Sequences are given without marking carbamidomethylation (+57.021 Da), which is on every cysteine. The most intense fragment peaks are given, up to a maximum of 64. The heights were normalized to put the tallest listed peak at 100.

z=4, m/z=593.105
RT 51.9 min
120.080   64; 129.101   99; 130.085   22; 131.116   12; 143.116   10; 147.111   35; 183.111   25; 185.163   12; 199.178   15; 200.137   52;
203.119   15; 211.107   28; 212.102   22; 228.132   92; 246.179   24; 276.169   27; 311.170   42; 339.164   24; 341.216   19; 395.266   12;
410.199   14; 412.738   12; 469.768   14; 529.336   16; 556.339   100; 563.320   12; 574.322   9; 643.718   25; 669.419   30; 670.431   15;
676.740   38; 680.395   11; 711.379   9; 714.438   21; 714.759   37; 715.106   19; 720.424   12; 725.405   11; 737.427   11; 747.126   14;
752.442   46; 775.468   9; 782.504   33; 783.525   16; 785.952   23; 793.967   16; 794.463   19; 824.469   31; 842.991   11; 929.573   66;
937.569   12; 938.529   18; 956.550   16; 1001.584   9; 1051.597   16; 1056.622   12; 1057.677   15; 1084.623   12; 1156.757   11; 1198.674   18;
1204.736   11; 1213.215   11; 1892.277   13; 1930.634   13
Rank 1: LNLVQRN[+0.9840]VNIFKFIIPNVVK
Probability correct: 45%
Competing matches: LNLVQ[+0.9840]RNVNIFKFIIPNVVK (confidence 40%); LNLVQRNVNIFKFIIPNVVK selected as M+1 (confidence 15%)
From protein: L-lactate dehydrogenase A chain (LDHA, P00338) | Protein positions: 107-126 | Measured neutral mass: 2368.391 Da
Labelled peaks, taking the likeliest candidate: y(5) at 556.339 | y(1)-H2O at 129.101 | b(2) at 228.132 | y(8) at 929.573 | immonium F at 120.080 | a(2) at 200.137 | PNV internal at 311.170 | y(18)+++ at 714.759 | y(1) at 147.111 | y(7) at 782.504 | y(6) at 669.419 | b(2)-NH3 at 211.107 | FK internal at 276.169 | y(2) at 246.179 | PN internal at 212.102 | y(1)-NH3 at 130.085 | b(3) at 341.216 | b(8) at 938.529 | y(9)++ at 529.336 | y(9) at 1057.677 | b(8)++ at 469.768 | y(10) at 1204.736 | b(10)-H2O++ at 574.322

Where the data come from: Origin (species): Homo sapiens. enzyme=trypsin. Fragmentation = HCD.